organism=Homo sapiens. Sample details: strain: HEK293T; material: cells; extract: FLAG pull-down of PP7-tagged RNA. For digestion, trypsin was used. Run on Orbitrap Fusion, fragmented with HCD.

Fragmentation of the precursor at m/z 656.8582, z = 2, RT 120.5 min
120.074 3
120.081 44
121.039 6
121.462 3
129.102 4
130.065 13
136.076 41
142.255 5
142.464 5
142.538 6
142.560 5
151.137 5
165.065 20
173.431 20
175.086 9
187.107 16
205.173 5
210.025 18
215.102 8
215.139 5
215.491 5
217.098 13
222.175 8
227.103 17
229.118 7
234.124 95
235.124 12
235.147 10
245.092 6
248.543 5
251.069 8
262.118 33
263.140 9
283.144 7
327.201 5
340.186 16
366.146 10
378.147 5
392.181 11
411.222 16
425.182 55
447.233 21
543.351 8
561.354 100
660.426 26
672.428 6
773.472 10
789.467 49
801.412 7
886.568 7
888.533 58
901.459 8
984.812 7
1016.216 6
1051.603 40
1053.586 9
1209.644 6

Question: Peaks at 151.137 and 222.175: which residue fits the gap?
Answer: Peak-to-peak difference 71.038; matches alanine (A), residue mass 71.037.

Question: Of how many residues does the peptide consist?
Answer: The peptide is 11 residues long.

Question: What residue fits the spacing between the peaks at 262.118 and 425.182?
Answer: With a residue mass of 163.063, tyrosine (Y) matches the gap of 163.064.

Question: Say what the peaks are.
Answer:
m/z 151.137: y1
m/z 222.175: y2
m/z 561.354: y5
m/z 660.426: y6
m/z 789.467: y7
m/z 888.533: y8
m/z 1051.603: y9
m/z 262.118: b2
m/z 425.182: b3
m/z 543.351: y5-H2O
m/z 245.092: b2-NH3
m/z 234.124: a2
m/z 227.103: PE internal
m/z 229.118: VE internal
m/z 263.140: YV internal
m/z 340.186: PEL internal
m/z 392.181: YVE internal
m/z 411.222: PELA internal
m/z 120.081: Imm-F
m/z 136.076: Imm-Y

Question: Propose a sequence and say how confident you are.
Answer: NFYVEVPELAK[+4.0251] - 99%